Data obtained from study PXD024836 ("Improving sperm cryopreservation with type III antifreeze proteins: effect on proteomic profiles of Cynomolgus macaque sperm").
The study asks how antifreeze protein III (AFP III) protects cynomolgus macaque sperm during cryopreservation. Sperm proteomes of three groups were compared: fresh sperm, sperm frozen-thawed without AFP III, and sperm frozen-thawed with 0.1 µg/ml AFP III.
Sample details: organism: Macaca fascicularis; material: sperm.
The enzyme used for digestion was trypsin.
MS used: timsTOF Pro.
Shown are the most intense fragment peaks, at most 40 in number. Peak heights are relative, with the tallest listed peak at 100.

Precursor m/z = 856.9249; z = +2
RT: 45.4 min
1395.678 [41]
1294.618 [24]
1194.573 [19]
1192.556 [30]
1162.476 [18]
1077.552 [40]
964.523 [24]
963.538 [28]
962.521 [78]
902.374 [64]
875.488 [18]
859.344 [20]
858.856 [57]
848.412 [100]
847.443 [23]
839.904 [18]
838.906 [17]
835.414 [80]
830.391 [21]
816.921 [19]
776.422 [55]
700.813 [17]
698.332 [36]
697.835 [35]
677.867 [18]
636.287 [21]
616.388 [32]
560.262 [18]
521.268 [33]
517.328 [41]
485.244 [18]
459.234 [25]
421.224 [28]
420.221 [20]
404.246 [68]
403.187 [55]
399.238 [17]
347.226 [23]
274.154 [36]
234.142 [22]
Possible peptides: {"K[+43.0058]FTTDDSVC[+57.0215]VLGISK": "85%"}
Mods: carbamylation on K1 and carbamidomethylation on C9 | Mass error: -5.7 ppm | Backbone bonds with an ion: 12 of 14 | Neutral mass: 1711.835 Da
Ion assignments: precursor-NH3++ 848.412, y9 962.521, y4 404.246, b3-NH3 403.187, y7 776.422, y5 517.328, y10 1077.552, y13++ isotope 698.332, y13++ 697.835, b4 521.268, y6 616.388, y11 1192.556, y3 347.226, y2 234.142, b5 636.287, b3 420.221, y8 875.488